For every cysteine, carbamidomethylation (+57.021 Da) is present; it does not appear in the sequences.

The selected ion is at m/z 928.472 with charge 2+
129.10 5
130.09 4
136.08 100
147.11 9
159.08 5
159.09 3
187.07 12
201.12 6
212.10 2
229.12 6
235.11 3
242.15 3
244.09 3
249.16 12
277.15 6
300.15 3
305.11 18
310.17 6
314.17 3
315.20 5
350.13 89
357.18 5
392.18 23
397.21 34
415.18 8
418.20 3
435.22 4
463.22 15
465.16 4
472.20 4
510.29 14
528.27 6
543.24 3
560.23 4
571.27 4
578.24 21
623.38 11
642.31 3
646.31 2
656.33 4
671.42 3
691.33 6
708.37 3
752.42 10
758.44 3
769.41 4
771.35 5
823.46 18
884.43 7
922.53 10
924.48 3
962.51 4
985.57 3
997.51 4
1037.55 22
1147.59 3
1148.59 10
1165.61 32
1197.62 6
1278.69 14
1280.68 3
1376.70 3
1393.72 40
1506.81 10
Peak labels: y(1) (147.11), y(2) (310.17), y(3) (397.21), y(4) (510.29), y(5) (623.38), y(6) (752.42), y(7) (823.46), y(8) (922.53), y(9) (1037.55), y(10) (1165.61), y(11) (1278.69), y(12) (1393.72), y(13) (1506.81), b(2) (187.07), b(3) (350.13), b(4) (463.22), b(5) (578.24), b(6) (691.33), y(1)-H2O (129.10), y(1)-NH3 (130.09), y(10)-H2O (1147.59), y(10)-NH3 (1148.59), y(12)-NH3 (1376.70), b(5)-H2O (560.23), a(2) (159.08), a(4) (435.22), internal IS (201.12), internal ID (229.12), internal AY (235.11), internal IQ (242.15), internal QD (244.09), internal YI-CO (249.16), internal YI (277.15), internal VAE (300.15), internal AEL (314.17), internal DIQ (357.18), internal YID (392.18), internal DVAE (415.18), internal DIQD (472.20), imm Y (136.08)
Possible peptides:
  DAYIDIQDVAELISYK, near certain
Mods: none
Chemical formula: C84H130N18O29
Calculated monoisotopic mass: 1854.9251 Da
Explained intensity: 85%
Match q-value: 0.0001
Protein: Indole-3-acetaldehyde oxidase (PSYICH_LOCUS2280, A0A9P0CKE7)
Location: 244-259
Taxon: Psylliodes chrysocephalus
Precursor neutral mass: 1854.929 Da
Order not shown by the fragments: D1-A2

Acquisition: The sample was taken from Psylliodes chrysocephalus. Sample conditions: material: whole body, adult females (pool of 4). The sample was digested using trypsin. Precursors were fragmented using HCD; instrument: Q Exactive.